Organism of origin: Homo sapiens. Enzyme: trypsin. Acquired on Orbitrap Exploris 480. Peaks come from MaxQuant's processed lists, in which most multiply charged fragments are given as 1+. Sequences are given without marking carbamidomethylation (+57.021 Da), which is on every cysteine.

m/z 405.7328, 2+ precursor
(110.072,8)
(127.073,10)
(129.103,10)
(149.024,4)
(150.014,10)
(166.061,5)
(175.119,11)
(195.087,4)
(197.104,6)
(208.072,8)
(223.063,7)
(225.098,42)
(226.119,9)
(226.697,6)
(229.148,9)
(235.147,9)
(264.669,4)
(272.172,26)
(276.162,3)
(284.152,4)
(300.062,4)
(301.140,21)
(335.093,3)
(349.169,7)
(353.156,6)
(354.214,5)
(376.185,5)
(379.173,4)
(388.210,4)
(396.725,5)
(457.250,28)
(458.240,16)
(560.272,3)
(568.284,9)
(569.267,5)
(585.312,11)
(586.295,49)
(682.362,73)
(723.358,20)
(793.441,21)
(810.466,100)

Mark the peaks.
175.119 (y1 +R), 457.250 (y4 +PGQ), 585.312 (y5 +Q), 682.362 (y6 +P), 354.214 (b3 +KPQ), 568.284 (y5-NH3), 396.725 (precursor-H2O 2+)

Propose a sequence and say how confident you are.
  KPQPGQR | 90%

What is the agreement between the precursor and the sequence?
From the calculated m/z, 405.7327, an error of +0.3 ppm follows.

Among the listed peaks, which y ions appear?
y1, y4, y5 and y6.